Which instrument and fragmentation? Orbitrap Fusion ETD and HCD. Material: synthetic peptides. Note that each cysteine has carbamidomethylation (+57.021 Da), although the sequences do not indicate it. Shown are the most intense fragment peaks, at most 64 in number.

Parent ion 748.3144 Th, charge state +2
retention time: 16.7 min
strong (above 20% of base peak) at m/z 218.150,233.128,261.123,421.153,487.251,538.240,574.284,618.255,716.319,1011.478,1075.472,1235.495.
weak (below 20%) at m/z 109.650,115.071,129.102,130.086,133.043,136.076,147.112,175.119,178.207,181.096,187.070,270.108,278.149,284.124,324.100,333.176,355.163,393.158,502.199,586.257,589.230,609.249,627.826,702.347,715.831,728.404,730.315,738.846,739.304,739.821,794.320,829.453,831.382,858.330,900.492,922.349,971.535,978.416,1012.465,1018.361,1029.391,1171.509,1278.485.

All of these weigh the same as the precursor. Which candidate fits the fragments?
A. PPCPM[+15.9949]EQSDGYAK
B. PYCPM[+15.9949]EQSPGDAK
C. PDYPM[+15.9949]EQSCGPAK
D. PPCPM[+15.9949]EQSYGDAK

B
Looking at matched b and y ions, we get 3 for A, 16 for B, 3 for C and 4 for D.

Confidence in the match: 0.99
Fragment matches:
147.11	y1
218.15	y2
333.18	y3
487.25	y5
574.28	y6
702.35	y7
831.38	y8
978.42	y9
1075.47	y10
538.24	y10²⁺
1235.50	y11
618.26	y11²⁺
261.12	b2
421.15	b3
922.35	b7
1278.49	b11
129.10	y1-H2O
130.09	y1-NH3
1011.48	y10-CH4SO
1171.51	y11-CH4SO
586.26	y11-CH4SO²⁺
609.25	y11-H2O²⁺
233.13	a2
393.16	a3
716.32	precursor-CH4SO²⁺
739.30	precursor-H2O²⁺
187.07	DA internal
270.11	PGD internal
324.10	YC internal
502.20	PM[+15.9949]EQ internal
589.23	PM[+15.9949]EQS internal
133.04	imm. C(cam)
136.08	imm. Y
1012.47	y10-CH4SO isotope